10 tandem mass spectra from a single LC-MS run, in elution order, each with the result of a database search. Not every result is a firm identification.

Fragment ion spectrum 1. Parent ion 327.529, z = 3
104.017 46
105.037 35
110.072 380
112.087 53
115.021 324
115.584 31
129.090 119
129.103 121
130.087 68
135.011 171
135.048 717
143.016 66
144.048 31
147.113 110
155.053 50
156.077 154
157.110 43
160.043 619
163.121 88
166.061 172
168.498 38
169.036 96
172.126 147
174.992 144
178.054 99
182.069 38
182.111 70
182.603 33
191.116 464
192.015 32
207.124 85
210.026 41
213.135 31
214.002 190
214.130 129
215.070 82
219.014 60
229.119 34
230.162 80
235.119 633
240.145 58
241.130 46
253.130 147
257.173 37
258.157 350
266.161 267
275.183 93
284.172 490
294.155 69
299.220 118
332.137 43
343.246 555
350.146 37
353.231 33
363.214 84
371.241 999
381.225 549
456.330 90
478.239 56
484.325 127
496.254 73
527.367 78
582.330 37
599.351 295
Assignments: H immonium (110.072) | R-NH3 immonium (112.087) | y1-H2O (129.103) | y1-NH3 (130.087) | y1 (147.113) | y3-NH3^2 (182.603) | y3^2 (191.116) | int(PH-CO) (207.124) | int(ID) (229.119) | a2 (230.162) | int(PH) (235.119) | b2-H2O (240.145) | b2-NH3 (241.130) | b2 (258.157) | y2-H2O (266.161) | y2 (284.172) | a3 (343.246) | int(DPH) (350.146) | b3-H2O (353.231) | y3-H2O (363.214) | b3 (371.241) | y3 (381.225) | a4 (456.330) | y4-H2O (478.239) | b4 (484.325) | y4 (496.254) | b5-NH3 (582.330) | b5 (599.351)
Ranked matches:
1. RTIIDPHK as its M+1 isotope - 99%
Monoisotopic mass: 978.5611 Da
Share of listed intensity explained: 58%
Measured neutral mass: 979.565 Da (M+1 peak)

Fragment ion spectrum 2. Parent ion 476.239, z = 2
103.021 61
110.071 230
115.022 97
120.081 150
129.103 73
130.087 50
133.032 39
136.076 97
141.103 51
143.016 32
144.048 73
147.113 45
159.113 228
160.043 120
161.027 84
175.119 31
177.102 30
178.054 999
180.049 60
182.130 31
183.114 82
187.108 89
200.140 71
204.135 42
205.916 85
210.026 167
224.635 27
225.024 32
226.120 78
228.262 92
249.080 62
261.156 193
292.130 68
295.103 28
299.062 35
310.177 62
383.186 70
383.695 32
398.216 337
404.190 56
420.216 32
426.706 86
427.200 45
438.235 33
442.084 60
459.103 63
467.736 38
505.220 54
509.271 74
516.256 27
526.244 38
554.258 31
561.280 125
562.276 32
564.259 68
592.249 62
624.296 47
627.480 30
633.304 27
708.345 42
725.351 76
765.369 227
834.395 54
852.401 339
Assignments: H immonium (110.071) | F immonium (120.081) | y1-H2O (129.103) | y1-NH3 (130.087) | Y immonium (136.076) | y1 (147.113) | a2 (159.113) | b2 (187.108) | y2 (204.135) | b3-H2O (226.120) | int(SGF) (292.130) | y6^2 (383.186) | y3 (398.216) | y7^2 (426.706) | int(FYH(cam)) (505.220) | b5 (554.258) | y4 (561.280) | y5 (708.345) | y6 (765.369) | y7-H2O (834.395) | y7 (852.401)
Ranked matches:
1. VSGFYH(cam)GK - 70%
2. none of these - 30%
Measured neutral mass: 950.463 Da

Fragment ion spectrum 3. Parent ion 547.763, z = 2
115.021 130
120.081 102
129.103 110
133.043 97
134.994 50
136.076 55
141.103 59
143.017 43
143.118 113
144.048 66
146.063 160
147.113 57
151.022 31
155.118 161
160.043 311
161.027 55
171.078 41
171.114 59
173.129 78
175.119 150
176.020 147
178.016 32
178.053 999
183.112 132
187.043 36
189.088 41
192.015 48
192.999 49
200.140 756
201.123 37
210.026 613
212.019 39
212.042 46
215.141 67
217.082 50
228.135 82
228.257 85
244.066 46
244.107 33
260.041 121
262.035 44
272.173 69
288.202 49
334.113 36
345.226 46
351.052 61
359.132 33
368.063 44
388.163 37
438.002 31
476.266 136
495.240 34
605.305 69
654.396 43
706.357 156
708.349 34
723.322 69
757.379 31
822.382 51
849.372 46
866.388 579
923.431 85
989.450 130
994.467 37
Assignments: C(cam) immonium (133.043) | y1 (175.119) | a2 (200.140) | b2 (228.135) | y2 (288.202) | y3 (345.226) | b3 (388.163) | y4 (476.266) | y5 (605.305) | y6 (706.357) | y7 (866.388)
Ranked matches:
1. NIC(cam)TEMGIR as its M+1 isotope - 99%
Monoisotopic mass: 1092.5056 Da
Share of listed intensity explained: 29%
Measured neutral mass: 1093.511 Da (M+1 peak)

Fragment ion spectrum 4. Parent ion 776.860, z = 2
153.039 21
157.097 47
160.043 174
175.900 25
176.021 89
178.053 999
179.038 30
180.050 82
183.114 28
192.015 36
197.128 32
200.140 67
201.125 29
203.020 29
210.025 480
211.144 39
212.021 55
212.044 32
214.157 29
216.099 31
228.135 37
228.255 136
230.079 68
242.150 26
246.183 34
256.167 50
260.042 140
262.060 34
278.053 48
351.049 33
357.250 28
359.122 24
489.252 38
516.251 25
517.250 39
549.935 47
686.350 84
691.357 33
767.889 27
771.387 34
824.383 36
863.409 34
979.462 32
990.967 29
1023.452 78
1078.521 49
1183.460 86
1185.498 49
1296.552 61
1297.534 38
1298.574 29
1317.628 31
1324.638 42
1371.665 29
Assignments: b2 (157.097) | b3 (256.167) | y6 (691.357) | y8 (863.409) | y9 (1023.452) | y10 (1183.460) | y11 (1296.552)
Ranked matches:
1. GVVIC(cam)C(cam)GDQTVMGR as its M+1 isotope - 85%
2. none of these - 15%
Monoisotopic mass: 1550.7004 Da
Share of listed intensity explained: 10%
Measured neutral mass: 1551.705 Da (M+1 peak)

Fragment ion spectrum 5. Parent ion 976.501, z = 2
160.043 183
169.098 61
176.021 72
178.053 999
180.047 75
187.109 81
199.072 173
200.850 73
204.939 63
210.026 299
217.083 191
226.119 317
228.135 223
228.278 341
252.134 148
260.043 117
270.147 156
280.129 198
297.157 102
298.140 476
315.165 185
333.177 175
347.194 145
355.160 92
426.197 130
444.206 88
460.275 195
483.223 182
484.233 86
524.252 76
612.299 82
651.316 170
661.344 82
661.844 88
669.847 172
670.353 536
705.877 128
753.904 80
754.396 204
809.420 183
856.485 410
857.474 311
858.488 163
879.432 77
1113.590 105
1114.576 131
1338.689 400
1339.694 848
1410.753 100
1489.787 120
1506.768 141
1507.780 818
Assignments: b2-H2O (199.072) | b2 (217.083) | int(QPA) (297.157) | b3-H2O (298.140) | int(SVQ) (315.165) | y3 (347.194) | int(PQE) (355.160) | b4-H2O (426.197) | b4 (444.206) | y4 (460.275) | int(PQEQ) (483.223) | b6 (612.299) | y12-NH3^2 (661.344) | y12-NH3^2 M+1 (661.844) | y12^2 (669.847) | y12^2 M+1 (670.353) | y14^2 (753.904) | y15-NH3^2 (809.420) | y8 (856.485) | y10 (1113.590) | y12 (1338.689) | y12 M+1 (1339.694) | y14 (1506.768) | y14 M+1 (1507.780)
Ranked matches:
1. ESVQPAPQEQPAEVLAEK as its M+2 isotope - 90%
Monoisotopic mass: 1948.9742 Da
Share of listed intensity explained: 53%
Measured neutral mass: 1950.987 Da (M+2 peak)

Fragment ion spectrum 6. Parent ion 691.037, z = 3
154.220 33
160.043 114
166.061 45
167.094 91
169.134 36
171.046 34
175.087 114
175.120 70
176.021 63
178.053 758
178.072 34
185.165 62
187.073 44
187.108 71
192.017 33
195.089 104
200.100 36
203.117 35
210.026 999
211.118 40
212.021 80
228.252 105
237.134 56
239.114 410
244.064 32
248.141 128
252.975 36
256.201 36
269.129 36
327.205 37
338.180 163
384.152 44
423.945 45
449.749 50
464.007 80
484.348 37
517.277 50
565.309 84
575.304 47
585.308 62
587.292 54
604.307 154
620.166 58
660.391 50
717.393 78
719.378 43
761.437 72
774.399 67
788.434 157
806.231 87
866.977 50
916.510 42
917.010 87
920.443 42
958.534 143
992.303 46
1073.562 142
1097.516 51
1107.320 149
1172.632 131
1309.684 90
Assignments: y1 (175.120) | a2 (211.118) | b2 (239.114) | int(VIN) (327.205) | b3 (338.180) | b8^2 (449.749) | y5 (517.277) | b5 (565.309) | b11^2 (585.308) | y6 (604.307) | y7 (717.393) | b7 (761.437) | y8 (788.434) | y17^2 (866.977) | y18^2 (916.510) | y18^2 M+1 (917.010) | y10 (958.534) | y11 (1073.562) | y12 (1172.632) | y13 (1309.684)
Ranked matches:
1. THVINPVHVDGIALSPASSR as its M+1 isotope - 90%
Monoisotopic mass: 2069.1018 Da
Share of listed intensity explained: 34%
Measured neutral mass: 2070.089 Da (M+1 peak)

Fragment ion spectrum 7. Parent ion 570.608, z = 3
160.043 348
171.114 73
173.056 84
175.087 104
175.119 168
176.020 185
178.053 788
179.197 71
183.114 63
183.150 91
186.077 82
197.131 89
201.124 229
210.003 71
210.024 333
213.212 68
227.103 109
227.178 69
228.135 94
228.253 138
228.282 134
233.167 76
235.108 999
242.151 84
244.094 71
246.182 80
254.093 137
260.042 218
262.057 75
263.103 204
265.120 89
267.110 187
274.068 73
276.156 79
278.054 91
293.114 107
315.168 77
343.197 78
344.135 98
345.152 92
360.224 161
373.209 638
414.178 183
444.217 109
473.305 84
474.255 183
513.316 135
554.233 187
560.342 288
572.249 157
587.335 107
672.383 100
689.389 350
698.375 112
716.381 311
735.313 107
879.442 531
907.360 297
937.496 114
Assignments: y2 (246.182) | b2 (267.110) | int(SIN) (315.168) | y3-NH3 (343.197) | y3 (360.224) | b3 (414.178) | y4 (473.305) | b5-H2O (554.233) | y5 (560.342) | b5 (572.249) | y6 (689.389) | b6 (735.313) | b8 (907.360)
Ranked matches:
1. EHFSAYGDIESINVK as its M+1 isotope - 90%
Monoisotopic mass: 1707.8104 Da
Share of listed intensity explained: 21%
Measured neutral mass: 1708.802 Da (M+1 peak)

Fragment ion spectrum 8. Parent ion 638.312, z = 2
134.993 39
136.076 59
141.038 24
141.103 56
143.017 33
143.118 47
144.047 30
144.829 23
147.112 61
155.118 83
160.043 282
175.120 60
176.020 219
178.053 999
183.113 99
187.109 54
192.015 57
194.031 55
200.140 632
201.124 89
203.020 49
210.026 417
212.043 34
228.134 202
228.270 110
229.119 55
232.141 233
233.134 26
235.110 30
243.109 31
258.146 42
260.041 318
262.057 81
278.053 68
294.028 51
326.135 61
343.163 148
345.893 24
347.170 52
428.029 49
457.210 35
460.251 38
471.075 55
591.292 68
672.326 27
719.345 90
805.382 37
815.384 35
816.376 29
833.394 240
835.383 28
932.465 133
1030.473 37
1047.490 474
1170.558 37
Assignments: y1 (175.120) | a2 (200.140) | b2 (228.134) | y2 (232.141) | b3-NH3 (326.135) | b3 (343.163) | y3 (347.170) | y4 (460.251) | y5 (591.292) | y6 (719.345) | b7 (815.384) | y7-NH3 (816.376) | y7 (833.394) | y8 (932.465) | y9-NH3 (1030.473) | y9 (1047.490)
Ranked matches:
1. NIDVNQMIDGR as its M+1 isotope - 99%
Monoisotopic mass: 1273.6085 Da
Share of listed intensity explained: 39%
Measured neutral mass: 1274.609 Da (M+1 peak)

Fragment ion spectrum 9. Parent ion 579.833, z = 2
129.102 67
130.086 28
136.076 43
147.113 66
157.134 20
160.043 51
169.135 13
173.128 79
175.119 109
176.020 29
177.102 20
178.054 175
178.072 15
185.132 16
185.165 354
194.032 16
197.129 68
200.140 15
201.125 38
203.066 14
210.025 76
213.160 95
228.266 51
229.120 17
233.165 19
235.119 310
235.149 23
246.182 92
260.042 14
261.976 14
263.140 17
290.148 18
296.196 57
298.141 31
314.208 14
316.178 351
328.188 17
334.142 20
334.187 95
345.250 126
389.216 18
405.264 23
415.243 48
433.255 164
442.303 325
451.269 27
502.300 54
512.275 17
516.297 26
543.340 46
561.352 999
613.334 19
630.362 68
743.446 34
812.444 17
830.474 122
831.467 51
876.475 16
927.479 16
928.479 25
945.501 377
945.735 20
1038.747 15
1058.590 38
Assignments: y1 (175.119) | a2 (185.165) | b2 (213.160) | y2 (290.148) | b3 (328.188) | y3 (389.216) | y4 (502.300) | y5-NH3 (613.334) | y5 (630.362) | y6 (743.446) | y7 (830.474) | y8-H2O (927.479) | y8-NH3 (928.479) | y8 (945.501) | y9 (1058.590)
Ranked matches:
1. VIDSLQLVDR as its M+1 isotope - 99%
Monoisotopic mass: 1156.6452 Da
Share of listed intensity explained: 26%
Measured neutral mass: 1157.651 Da (M+1 peak)

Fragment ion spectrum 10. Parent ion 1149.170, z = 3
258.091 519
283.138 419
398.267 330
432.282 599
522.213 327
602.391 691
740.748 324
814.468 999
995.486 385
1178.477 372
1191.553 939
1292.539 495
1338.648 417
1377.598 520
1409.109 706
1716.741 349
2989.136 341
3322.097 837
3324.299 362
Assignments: int(PAN) (283.138) | y4 (432.282) | y6 (602.391) | y8 (814.468) | y11 (1191.553) | b12 (1292.539)
Ranked matches:
1. FTPANGPNFEGC(cam)PC(cam)YTYQFGC(cam)C(cam)PDGITIAK as its M+3 isotope - 60%
2. none of these - 40%
Measured neutral mass: 3444.488 Da (M+3 peak)

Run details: Species sampled: Temnothorax nylanderi. The study asks how the cestode Anomotaenia brevis changes its ant intermediate host Temnothorax nylanderi, which lives longer and changes behaviour and colour when infected. Haemolymph proteomes of infected ants and uninfected ants were compared to find parasite-secreted proteins and shifts in host proteins. Proteolysis: trypsin. The peptide ions were fragmented by HCD; the mass spectrometer was Q Exactive HF.